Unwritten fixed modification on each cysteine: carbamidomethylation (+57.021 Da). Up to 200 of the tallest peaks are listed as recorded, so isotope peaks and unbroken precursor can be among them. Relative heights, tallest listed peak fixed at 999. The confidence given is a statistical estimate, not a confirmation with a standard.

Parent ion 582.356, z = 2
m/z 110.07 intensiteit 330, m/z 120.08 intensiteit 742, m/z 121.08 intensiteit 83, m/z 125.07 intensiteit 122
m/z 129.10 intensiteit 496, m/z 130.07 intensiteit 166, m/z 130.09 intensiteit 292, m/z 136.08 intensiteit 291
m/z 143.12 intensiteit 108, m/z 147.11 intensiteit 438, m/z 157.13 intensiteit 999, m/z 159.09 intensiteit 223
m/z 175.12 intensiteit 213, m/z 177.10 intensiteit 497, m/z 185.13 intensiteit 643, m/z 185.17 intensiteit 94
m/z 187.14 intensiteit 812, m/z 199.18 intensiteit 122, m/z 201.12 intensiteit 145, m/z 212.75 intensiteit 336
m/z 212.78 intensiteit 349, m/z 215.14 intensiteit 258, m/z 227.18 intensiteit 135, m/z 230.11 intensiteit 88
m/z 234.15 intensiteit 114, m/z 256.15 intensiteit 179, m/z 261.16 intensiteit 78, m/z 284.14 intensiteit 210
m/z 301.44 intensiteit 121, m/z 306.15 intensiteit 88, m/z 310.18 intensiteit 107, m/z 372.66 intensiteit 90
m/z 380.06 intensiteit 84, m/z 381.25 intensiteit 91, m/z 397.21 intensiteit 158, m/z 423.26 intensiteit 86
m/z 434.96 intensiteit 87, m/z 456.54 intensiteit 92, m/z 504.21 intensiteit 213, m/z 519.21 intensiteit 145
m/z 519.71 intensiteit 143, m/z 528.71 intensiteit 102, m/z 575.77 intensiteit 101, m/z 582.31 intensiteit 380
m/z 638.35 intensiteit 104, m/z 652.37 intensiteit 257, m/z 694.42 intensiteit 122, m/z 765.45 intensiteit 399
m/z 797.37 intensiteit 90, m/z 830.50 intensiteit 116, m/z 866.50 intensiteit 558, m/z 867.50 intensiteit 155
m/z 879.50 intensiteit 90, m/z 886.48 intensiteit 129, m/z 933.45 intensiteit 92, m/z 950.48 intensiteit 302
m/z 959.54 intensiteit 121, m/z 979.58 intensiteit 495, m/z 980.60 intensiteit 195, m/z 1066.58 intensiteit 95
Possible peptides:
1) AILTLTQLYK [secure]
Calculated mass: 1162.6962 Da
Matched intensity: 38%
Cleavages seen: 7 of 9
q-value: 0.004
Protein: Symplekin (sympk, A0A0R4I9D6)
Species: Danio rerio
Neutral mass: 1162.697 Da
Order not shown by the fragments: A1-I2, T6-Q7
Matched peaks:
  147.11 y1 +K
  310.18 y2 +Y
  423.26 y3 +L
  652.37 y5 +TQ
  765.45 y6 +L
  866.50 y7 +T
  979.58 y8 +L
  185.13 b2 +AI
  129.10 y1-H2O
  130.09 y1-NH3
  381.25 b4-H2O
  157.13 a2
  136.08 Imm-Y
  867.50 y7 isotope

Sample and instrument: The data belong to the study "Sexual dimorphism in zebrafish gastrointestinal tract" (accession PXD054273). In terms of species, the sample is from Danio rerio. Experimental condition: material: gastrointestinal tract. The digest was prepared with trypsin. MS instrument: Q Exactive HF | fragmentation: HCD.